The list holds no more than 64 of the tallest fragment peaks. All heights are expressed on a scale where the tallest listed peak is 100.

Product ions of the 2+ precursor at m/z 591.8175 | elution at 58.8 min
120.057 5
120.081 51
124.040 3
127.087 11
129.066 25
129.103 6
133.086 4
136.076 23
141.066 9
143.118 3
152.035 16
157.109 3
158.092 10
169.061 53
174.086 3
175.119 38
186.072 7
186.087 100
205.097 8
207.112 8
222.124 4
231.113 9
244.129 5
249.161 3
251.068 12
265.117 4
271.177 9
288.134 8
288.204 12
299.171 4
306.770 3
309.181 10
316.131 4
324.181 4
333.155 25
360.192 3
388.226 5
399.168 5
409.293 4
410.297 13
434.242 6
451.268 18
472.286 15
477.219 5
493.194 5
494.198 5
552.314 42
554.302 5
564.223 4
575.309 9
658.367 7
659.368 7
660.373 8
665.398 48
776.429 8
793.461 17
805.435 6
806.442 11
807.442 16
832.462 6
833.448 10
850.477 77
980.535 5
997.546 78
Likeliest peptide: GQFGQLTYLR (99%)
Modified residues: none; Calculated mass: 1181.6193 Da; Error: +1.0 ppm; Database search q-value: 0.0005; From protein: Elongation factor G, mitochondrial (PTSG_12775, F2UKF9); Measured neutral mass: 1181.620 Da
Assignments: F immonium (120.081), Y immonium (136.076), y1-H2O (157.109), a2 (158.092), b2-NH3 (169.061), y1 (175.119), b2 (186.087), internal-FG (205.097), internal-TY (265.117), y2-NH3 (271.177), y2 (288.204), internal-GQL (299.171), b3-NH3 (316.131), b3 (333.155), y6-H2O++ (388.226), y3-NH3 (434.242), y3 (451.268), y4 (552.314), y9-H2O++ (554.302), y5 (665.398), y6-NH3 (776.429), y6 (793.461), y7-H2O (832.462), y7-NH3 (833.448), y7 (850.477), y8 (997.546)

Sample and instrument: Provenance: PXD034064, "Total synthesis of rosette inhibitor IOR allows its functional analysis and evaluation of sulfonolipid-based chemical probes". Digestion of the proteins employed trypsin.